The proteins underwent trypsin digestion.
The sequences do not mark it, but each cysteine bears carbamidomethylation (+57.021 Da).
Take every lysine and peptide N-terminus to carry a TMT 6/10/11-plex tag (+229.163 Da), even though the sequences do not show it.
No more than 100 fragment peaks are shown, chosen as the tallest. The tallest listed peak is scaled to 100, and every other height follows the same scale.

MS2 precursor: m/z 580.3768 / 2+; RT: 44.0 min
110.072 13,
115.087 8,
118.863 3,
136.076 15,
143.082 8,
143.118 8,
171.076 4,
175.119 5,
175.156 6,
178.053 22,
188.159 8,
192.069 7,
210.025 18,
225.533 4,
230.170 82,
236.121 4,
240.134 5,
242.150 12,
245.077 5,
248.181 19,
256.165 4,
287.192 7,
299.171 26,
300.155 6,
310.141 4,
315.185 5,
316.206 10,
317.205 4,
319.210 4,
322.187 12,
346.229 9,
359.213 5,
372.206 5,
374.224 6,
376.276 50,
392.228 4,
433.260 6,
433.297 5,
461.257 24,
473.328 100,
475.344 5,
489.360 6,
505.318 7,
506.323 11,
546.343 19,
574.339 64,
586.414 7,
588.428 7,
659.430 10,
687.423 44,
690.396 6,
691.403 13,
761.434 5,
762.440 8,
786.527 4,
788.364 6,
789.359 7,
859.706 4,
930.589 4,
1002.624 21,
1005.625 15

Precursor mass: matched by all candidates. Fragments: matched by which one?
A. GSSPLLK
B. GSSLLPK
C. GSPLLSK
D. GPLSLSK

Answer: B
The matched b and y ions number 6 for A, 9 for B, 4 for C and 2 for D.

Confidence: 0.98
Peak annotations:
cleaved tag: 230.170
b1: 287.192
a2: 346.229
b2: 374.224
y1: 376.276
a3: 433.260
b3: 461.257
y2: 473.328
a4: 546.343
b4: 574.339
y3: 586.414
a5: 659.430
b5: 687.423
y5: 786.527